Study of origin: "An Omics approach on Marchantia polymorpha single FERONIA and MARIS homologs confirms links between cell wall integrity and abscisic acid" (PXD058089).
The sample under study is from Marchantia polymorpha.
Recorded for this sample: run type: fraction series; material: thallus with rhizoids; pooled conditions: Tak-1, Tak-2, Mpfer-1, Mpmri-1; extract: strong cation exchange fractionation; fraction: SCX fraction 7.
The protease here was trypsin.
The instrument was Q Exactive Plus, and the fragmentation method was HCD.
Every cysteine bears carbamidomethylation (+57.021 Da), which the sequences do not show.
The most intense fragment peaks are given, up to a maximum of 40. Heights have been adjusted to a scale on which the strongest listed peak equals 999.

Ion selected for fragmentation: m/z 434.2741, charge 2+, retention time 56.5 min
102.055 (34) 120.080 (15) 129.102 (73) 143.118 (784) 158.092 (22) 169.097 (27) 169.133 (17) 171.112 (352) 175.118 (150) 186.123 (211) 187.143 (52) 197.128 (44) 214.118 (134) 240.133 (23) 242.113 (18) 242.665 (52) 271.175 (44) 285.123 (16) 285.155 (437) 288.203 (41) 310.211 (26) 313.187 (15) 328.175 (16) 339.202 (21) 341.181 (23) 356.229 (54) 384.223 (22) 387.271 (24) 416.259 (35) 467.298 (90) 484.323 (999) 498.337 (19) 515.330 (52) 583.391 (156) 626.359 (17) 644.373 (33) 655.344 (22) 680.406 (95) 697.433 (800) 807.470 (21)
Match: AVNVPVLR (99%)
PTMs: none
Elemental formula: C39H70N12O10
Calculated mass: 866.5338 Da
Precursor error: -0.2 ppm
Bond coverage: 6 of 7
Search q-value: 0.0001
Neutral mass: 866.534 Da
Stretches of unproven order: A1-V2
Ions assigned:
175.12 → y1
288.20 → y2
387.27 → y3
484.32 → y4
242.67 → y4++
583.39 → y5
697.43 → y6
171.11 → b2
285.16 → b3
384.22 → b4
158.09 → y1-NH3
271.18 → y2-NH3
467.30 → y4-NH3
680.41 → y6-NH3
143.12 → a2
356.23 → a4
169.13 → int(VP-CO)
186.12 → int(VN-CO)
197.13 → int(VP)
214.12 → int(VN)
310.21 → int(PVL)
313.19 → int(VNV)